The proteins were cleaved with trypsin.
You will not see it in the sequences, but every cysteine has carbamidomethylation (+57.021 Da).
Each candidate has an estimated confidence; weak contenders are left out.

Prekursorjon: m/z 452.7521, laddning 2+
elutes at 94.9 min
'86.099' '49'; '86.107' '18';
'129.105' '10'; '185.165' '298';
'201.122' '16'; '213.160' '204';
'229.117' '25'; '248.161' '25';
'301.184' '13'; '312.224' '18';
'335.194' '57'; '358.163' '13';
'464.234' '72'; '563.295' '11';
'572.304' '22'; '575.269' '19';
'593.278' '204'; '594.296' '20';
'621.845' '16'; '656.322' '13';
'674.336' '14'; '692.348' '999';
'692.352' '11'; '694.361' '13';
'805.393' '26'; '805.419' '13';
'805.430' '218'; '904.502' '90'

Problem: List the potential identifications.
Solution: {"VLVEESTK": "99%"}

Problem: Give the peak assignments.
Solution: y6 692.348, a2 185.165, y7 805.430, y5 593.278, b2 213.160, precursor 904.502, y4 464.234, y3 335.194, y2 248.161, internal-VE 229.117, y5-H2O 575.269, b3 312.224, internal-VE-CO 201.122, y6-H2O 674.336, internal-VEE 358.163

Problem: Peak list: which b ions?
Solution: b2 and b3.